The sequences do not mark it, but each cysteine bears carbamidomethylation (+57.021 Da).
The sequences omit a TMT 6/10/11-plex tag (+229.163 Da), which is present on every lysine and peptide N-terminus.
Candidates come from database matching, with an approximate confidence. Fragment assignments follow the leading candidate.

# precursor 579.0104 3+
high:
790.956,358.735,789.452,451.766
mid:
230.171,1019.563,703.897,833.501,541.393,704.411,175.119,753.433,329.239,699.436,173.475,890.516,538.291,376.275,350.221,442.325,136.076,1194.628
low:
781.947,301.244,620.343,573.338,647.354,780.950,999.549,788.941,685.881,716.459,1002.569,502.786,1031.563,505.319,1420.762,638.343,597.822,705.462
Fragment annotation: 136.076 (immonium Y), 175.119 (y1), 230.171 (tag ion), 301.244 (a1), 329.239 (b1), 350.221 (y4-NH3^2), 358.735 (y4^2), 442.325 (b2), 451.766 (y6^2), 541.393 (b3), 573.338 (p-NH3^3), 597.822 (y8^2), 638.343 (y9-H2O^2), 647.354 (y9^2), 699.436 (y4-NH3), 703.897 (y10^2), 716.459 (y4), 780.950 (b10^2), 833.501 (b5), 890.516 (b6), 1019.563 (b7), 1031.563 (y7), 1194.628 (y8)
Proposed sequence: VIVYEGEPSKR 0.99
Theoretical neutral mass: 1734.0082 Da | Cleavages seen: 8 of 10 | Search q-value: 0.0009 | Protein: Uncharacterized protein (CHLRE_09g409350v5, A0A2K3DFI2) | Position in protein: 550-560 | Species: Chlamydomonas reinhardtii | Measured neutral mass: 1734.009 Da | Order not fixed by the main ion series: P8-K10

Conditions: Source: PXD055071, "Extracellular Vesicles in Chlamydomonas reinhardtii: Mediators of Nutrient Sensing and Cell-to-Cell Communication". Organism: Chlamydomonas reinhardtii. Sample conditions: material: extracellular vesicles from culture medium. Digestion protease: trypsin. Acquisition: HCD on Orbitrap Fusion.